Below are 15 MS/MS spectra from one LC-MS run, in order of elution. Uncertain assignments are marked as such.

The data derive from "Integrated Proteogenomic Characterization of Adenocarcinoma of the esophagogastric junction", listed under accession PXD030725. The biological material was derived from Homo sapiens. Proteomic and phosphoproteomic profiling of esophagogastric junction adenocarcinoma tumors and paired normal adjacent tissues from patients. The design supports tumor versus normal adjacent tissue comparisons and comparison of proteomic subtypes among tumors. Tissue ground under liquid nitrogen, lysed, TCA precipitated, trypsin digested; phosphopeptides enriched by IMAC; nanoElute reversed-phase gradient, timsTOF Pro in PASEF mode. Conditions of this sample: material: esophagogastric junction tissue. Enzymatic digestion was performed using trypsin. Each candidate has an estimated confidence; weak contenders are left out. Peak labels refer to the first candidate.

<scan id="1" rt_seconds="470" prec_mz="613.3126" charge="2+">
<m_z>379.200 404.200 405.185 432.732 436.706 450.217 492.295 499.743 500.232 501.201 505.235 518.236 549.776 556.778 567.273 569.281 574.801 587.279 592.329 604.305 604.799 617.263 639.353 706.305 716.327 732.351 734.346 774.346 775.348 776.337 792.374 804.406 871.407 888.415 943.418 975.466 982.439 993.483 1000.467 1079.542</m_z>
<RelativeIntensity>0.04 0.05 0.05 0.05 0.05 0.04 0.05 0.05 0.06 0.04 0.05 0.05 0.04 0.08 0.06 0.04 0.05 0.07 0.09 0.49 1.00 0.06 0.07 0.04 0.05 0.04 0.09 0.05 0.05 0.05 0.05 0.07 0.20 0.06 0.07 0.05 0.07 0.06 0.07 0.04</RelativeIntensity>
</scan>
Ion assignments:
604.799	parent-NH3^2
604.305	parent-H2O^2
871.407	y_7
734.346	y_6
556.778	y_9^2
639.353	b_5
587.279	y_5
982.439	y_8-NH3
500.232	y_8^2
975.466	b_8-NH3
716.327	y_6-H2O
492.295	b_4
1079.542	b_9
450.217	y_4
Possible peptides:
  ILQHFHSESK | firm, 99%
Precursor error: -11.8 ppm
Observed mass: 1224.611 Da

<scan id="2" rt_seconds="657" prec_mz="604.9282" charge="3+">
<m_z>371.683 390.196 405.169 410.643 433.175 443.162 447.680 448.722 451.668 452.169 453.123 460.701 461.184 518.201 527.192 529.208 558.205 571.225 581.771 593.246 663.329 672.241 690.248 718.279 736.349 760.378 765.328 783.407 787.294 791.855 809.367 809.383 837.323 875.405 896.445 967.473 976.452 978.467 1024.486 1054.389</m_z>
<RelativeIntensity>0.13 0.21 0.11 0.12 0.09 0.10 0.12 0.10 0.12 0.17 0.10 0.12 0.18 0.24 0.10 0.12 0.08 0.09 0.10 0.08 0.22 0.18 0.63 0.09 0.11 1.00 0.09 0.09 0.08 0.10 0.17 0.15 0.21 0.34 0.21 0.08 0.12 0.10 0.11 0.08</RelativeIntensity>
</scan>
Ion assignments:
760.378	y_7
690.248	b_6
875.405	y_8
518.201	b_9-H2O^2
663.329	y_6
390.196	y_3
837.323	b_7
672.241	b_6-H2O
976.452	y_9
765.328	y_14-NH3^2
558.205	b_5-H2O
Possible peptides:
  EHHN(deam)GNFTDPSSVNEK | fair, 70%
  EHHNGN(deam)FTDPSSVNEK | speculative, 20%
Observed mass: 1811.763 Da

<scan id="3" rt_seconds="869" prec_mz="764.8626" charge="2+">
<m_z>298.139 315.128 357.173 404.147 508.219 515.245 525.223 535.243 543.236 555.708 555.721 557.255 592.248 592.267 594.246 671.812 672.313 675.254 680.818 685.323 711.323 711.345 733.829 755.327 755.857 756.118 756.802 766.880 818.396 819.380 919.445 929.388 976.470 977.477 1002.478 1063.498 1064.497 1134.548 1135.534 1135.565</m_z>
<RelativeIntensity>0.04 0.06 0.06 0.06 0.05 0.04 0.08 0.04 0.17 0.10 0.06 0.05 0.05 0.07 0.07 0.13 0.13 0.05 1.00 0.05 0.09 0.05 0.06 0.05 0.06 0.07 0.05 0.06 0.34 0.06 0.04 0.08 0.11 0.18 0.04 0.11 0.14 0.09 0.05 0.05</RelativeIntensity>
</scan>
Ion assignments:
680.818	y_14^2
818.396	y_8
543.236	int PEASGT
1064.497	y_11 iso1
672.313	y_14-H2O^2 iso1
671.812	y_14-H2O^2
976.470	y_10
1063.498	y_11
711.323	b_8
592.267	b_7-H2O
755.857	parent-H2O^2
557.255	int PSSDAV
919.445	y_9
298.139	int APE
Possible peptides:
  (+26)-AAPEASGTPSSDAVSR | speculative, 35%
Observed mass: 1527.711 Da

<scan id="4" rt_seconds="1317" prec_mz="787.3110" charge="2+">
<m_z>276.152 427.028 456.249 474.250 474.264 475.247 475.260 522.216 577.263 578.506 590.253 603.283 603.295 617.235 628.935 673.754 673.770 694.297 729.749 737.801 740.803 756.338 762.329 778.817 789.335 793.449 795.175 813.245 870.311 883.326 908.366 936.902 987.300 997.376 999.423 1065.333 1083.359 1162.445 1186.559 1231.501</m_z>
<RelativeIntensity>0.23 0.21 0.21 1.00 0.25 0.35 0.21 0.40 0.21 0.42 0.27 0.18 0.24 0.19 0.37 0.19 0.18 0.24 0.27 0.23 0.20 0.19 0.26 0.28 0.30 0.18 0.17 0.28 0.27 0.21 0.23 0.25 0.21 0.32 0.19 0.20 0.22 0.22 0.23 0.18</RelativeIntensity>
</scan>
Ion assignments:
474.250	y_4
997.376	y_8
778.817	parent-NH3^2
603.295	y_5
276.152	y_2
1083.359	b_9-NH3
883.326	y_7
577.263	b_5
456.249	y_4-H2O
1231.501	y_10
Possible peptides:
  DINAYNC(triox)EEPTEK | good, 90%
Precursor error: -11.1 ppm
Observed mass: 1572.607 Da

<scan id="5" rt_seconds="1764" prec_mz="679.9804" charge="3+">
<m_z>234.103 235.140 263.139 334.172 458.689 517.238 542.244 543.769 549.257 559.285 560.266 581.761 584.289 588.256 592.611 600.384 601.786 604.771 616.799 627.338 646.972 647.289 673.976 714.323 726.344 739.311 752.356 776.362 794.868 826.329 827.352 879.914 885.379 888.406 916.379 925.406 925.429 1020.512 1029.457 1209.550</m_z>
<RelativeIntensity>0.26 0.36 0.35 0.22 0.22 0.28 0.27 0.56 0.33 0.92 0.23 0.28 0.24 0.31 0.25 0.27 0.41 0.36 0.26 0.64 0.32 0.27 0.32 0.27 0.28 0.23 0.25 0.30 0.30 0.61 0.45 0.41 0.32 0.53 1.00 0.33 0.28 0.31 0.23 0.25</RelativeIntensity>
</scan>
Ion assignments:
826.329	y_7
888.406	y_16^2
604.771	y_10^2
235.140	a_2
263.139	b_2
925.406	y_8
673.976	parent-H2O^3
588.256	b_5
560.266	a_5
739.311	y_6
Possible peptides:
  VYMGHGGKPWVSDFSHPH | good, 85%
Precursor error: -6.0 ppm
Observed mass: 2036.919 Da

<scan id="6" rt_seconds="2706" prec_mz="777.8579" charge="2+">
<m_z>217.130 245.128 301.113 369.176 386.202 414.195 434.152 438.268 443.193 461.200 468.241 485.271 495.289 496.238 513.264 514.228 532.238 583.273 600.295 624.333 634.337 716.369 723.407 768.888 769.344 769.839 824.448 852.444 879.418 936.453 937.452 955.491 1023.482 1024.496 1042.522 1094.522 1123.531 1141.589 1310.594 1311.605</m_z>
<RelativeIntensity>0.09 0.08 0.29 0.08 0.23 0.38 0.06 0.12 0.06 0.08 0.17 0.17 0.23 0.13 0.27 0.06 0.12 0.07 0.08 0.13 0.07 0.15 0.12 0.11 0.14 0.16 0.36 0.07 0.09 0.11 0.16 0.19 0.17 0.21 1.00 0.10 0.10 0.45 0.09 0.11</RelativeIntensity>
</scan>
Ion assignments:
1023.482	y_9
769.839	parent-NH3^2 iso1
716.369	y_6
769.344	parent-NH3^2
532.238	b_5
936.453	y_8
1311.605	y_12 iso1
1094.522	y_10
217.130	a_2
1310.594	y_12
461.200	b_4
245.128	b_2
514.228	b_5-H2O
443.193	b_4-H2O
Possible peptides:
  (+26)-FASEASGYQDNIAR | speculative, 35%
Observed mass: 1553.701 Da

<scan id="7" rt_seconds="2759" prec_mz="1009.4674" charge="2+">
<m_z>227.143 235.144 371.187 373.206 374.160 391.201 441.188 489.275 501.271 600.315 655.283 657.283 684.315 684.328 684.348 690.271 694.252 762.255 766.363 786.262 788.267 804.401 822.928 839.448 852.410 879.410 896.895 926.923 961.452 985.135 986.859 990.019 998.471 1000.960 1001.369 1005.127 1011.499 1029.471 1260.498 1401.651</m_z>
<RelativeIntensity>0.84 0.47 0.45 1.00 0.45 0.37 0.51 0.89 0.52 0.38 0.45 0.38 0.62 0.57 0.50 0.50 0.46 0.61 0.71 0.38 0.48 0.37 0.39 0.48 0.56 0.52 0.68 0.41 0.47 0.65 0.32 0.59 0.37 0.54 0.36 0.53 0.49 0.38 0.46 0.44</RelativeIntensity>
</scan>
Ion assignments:
373.206	y_3
489.275	b_4
227.143	b_2
852.410	b_7
1000.960	parent-NH3^2
1401.651	b_12
1029.471	y_9
Possible peptides:
  (+26)-SLYVAEYHSEPVEDEKP | speculative, 25%
Observed mass: 2016.920 Da

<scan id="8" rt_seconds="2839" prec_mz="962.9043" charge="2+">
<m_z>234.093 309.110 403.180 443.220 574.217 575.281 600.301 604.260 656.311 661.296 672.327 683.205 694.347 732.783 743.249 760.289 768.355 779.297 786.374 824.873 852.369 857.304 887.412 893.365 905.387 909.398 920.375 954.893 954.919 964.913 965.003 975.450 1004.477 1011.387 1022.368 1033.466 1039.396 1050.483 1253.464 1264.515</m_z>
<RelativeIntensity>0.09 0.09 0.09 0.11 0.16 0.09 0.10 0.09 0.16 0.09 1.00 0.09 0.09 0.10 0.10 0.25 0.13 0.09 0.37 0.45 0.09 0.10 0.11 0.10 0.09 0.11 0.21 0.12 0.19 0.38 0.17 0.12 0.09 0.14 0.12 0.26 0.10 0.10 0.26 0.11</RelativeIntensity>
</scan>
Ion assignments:
672.327	y_7
786.374	y_8
1033.466	y_10-NH3
1253.464	b_10
760.289	b_6
574.217	b_5
768.355	y_8-H2O
443.220	y_5-H2O
887.412	y_9
1050.483	y_10
857.304	b_7-H2O
743.249	b_6-NH3
575.281	y_6
Possible peptides:
  NDQDTWDYTNPNLSGQG | good, 90%
Precursor error: +3.6 ppm
Observed mass: 1923.794 Da

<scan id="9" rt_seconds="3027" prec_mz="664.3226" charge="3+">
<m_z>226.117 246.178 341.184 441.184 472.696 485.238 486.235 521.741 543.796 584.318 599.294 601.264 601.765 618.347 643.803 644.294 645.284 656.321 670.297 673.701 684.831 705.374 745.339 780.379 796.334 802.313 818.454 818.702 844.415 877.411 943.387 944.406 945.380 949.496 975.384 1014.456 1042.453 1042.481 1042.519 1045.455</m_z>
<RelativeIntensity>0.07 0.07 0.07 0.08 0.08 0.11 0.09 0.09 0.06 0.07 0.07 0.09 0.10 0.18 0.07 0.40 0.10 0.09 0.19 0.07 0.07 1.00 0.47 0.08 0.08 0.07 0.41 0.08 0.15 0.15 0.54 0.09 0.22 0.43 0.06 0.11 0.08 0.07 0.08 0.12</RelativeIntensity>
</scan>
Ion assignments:
705.374	y_7
943.387	b_9
949.496	y_9
818.454	y_8
670.297	b_6
618.347	y_6
1014.456	a_10
521.741	b_10^2
1042.453	b_10
796.334	b_8-H2O
643.803	b_12^2
246.178	y_2
Possible peptides:
  TSHC(cam)LASGEVMISSLGDVK | good, 90%
Precursor error: -2.0 ppm
Observed mass: 1989.946 Da

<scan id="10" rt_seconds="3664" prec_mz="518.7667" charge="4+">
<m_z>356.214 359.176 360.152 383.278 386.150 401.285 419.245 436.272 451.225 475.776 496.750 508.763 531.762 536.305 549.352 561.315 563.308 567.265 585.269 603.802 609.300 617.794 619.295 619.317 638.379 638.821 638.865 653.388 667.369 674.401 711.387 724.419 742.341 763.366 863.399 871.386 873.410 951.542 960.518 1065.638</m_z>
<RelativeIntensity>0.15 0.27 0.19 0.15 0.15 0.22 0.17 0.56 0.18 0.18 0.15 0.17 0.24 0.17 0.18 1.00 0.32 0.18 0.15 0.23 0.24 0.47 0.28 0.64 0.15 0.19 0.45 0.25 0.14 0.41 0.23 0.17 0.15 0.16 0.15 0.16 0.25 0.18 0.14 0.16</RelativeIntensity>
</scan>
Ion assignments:
561.315	y_4
617.794	b_11^2
674.401	y_5
531.762	b_9^2
609.300	b_11-NH3^2
401.285	y_3
863.399	b_7
Possible peptides:
  AQHELHFQAATYLC(cam)LLR isolated at M+1 | good, 90%
Observed mass: 2071.038 Da (M+1 peak)

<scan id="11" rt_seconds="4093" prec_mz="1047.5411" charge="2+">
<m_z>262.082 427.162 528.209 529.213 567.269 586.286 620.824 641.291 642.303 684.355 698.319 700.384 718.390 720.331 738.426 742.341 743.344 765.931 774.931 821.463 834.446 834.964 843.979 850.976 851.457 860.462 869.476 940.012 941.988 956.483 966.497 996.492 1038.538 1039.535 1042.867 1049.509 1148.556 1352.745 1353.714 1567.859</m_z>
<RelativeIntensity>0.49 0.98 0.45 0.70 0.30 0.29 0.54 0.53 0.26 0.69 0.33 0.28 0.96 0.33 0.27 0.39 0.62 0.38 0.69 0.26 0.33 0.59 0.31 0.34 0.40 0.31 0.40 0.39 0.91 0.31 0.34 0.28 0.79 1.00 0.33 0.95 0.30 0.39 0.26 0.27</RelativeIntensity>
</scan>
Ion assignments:
427.162	y_3
718.390	b_14-H2O^2
1038.538	parent-H2O^2
684.355	b_7
774.931	b_15-H2O^2
641.291	y_5
528.209	y_4
1352.745	b_13
742.341	y_6
956.483	y_8
567.269	b_6-H2O
Possible peptides:
  ESGPTLVKPTQTLTLTC(cam)TF | good, 90%
Precursor error: -1.8 ppm
Observed mass: 2093.068 Da

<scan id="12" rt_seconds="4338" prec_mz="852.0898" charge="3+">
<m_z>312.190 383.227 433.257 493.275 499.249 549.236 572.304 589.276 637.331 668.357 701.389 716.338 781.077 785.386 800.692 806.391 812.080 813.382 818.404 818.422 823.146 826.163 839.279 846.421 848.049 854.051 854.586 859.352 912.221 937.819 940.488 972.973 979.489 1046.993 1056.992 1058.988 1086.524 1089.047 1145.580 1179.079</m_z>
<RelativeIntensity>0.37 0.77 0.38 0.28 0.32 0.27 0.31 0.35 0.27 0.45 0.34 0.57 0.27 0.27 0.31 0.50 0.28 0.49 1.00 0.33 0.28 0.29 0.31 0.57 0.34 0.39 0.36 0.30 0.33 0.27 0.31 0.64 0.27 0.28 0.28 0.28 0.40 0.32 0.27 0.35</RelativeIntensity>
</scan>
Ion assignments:
818.404	y_22^3
383.227	b_4
846.421	parent-NH3^3
716.338	y_12^2
668.357	b_7
1086.524	y_19^2
312.190	b_3
Possible peptides:
  TPLADLGQDVIC(cam)SHTEGLIC(cam)LNK | tentative, 45%
Observed mass: 2553.248 Da

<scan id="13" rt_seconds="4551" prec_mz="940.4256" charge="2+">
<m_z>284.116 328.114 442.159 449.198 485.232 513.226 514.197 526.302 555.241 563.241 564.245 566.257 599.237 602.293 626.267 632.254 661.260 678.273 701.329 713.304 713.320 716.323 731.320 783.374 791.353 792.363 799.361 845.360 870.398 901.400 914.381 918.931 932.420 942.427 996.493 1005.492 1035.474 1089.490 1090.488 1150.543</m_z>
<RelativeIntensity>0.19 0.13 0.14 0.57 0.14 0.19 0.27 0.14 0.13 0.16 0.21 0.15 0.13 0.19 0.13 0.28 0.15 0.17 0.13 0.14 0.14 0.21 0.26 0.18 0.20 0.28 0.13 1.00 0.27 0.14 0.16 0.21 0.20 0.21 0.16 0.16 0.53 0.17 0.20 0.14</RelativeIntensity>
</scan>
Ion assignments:
845.360	b_9
449.198	y_4
1035.474	y_9
731.320	b_8
942.427	b_10
791.353	y_7
1090.488	b_11 iso1
513.226	b_6-H2O
1089.490	b_11
678.273	y_6
563.241	y_5
713.304	b_8-H2O
Possible peptides:
  SAVDGTAENPFLDNPDAF | good, 90%
Precursor error: +5.0 ppm
Observed mass: 1878.837 Da

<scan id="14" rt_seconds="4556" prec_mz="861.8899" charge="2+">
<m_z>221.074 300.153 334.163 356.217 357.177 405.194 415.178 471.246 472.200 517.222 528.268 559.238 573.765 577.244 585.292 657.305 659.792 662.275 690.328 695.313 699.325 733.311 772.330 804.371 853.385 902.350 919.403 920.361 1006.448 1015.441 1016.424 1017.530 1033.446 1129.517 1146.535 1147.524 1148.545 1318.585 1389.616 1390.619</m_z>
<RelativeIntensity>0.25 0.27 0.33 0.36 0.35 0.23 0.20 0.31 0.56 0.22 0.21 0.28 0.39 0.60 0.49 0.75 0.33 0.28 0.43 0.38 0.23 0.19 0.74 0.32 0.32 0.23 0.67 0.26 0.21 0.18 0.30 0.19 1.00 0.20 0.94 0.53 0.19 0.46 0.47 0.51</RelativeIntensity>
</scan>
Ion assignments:
1033.446	b_9
1146.535	b_10
657.305	b_6
772.330	b_7
919.403	b_8
577.244	y_6
1390.619	b_13 iso1
1389.616	b_13
1318.585	b_12
690.328	y_7
356.217	b_3
357.177	int LGDA
334.163	y_3
804.371	y_8
853.385	parent-NH3^2
471.246	b_4
1016.424	b_9-NH3
559.238	y_6-H2O
300.153	int DAL
221.074	y_2
405.194	y_4
528.268	b_5
1129.517	b_10-NH3
415.178	int LEDG
1015.441	b_9-H2O
Possible peptides:
  LLEDGEDFNLGDALDS | firm, 99%
Precursor error: +1.2 ppm
Observed mass: 1721.765 Da

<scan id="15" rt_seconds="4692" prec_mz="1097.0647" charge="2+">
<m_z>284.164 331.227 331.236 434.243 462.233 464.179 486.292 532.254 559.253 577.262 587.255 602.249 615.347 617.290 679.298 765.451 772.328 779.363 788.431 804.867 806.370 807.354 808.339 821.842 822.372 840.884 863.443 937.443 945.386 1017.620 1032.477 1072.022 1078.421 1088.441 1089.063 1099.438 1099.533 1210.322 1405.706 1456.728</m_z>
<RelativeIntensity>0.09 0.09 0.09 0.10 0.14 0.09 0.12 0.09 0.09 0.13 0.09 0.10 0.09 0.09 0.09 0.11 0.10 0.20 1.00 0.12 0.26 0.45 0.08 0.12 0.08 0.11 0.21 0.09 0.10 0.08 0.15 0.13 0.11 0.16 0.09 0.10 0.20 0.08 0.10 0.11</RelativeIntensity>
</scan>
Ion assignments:
788.431	y_7
807.354	b_8
779.363	a_8
1032.477	b_10
462.233	b_5
577.262	b_6
434.243	a_5
1405.706	b_13
331.236	y_3
559.253	b_6-H2O
Possible peptides:
  LGYAGN(deam)TEPQFIIPSC(cam)IAIK | tentative, 60%
Observed mass: 2192.115 Da